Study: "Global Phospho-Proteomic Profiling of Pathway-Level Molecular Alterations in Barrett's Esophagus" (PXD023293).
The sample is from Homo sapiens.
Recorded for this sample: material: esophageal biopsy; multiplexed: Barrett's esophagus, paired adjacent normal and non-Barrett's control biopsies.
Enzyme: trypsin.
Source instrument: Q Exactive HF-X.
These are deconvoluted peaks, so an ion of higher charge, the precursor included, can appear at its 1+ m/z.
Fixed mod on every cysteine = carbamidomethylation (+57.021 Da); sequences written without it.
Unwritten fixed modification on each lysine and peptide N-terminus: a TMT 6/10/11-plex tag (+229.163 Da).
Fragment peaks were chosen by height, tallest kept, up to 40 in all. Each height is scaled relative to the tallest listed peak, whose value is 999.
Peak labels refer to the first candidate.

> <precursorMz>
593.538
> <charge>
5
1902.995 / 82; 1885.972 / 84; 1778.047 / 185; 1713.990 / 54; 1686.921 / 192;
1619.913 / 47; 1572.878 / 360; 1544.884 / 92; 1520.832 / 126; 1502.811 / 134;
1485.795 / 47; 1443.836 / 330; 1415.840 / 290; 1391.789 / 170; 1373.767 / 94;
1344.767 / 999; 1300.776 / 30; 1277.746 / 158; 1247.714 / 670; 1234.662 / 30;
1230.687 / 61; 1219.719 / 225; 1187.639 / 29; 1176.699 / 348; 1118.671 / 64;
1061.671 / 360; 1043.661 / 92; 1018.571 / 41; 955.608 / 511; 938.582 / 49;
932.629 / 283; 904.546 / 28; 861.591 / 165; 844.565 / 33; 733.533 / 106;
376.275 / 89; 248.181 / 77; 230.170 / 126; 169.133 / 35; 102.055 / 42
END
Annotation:
mz,ion
102.055,imm E
230.170,cleaved tag
376.275,y1
733.533,y2
844.565,y3-NH3
861.591,y3
932.629,y4
938.582,b4-NH3
955.608,b4
1043.661,y5-H2O
1061.671,y5
1118.671,b5
1176.699,y6
1219.719,a6
1230.687,b6-NH3
1247.714,b6
1277.746,y7
1344.767,b7
1373.767,y8-H2O
1391.789,y8
1415.840,a8
1443.836,b8
1502.811,y9-H2O
1520.832,y9
1544.884,a9
1572.878,b9
1619.913,y10
1686.921,b10
1885.972,b12-NH3
1902.995,b12
Suggested sequence: RKPDYEPVENTDEAQKK - 0.99
PTMs: only the fixed ones
Molecular formula: C119[13C]16H219N29[15N]4O40
Bond coverage: 13 of 16
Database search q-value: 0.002
Protein: ADP-ribosylation factor GTPase-activating protein 3 (ARFGAP3, Q9NP61)
Protein's organism: Homo sapiens
Measured neutral mass: 2962.654 Da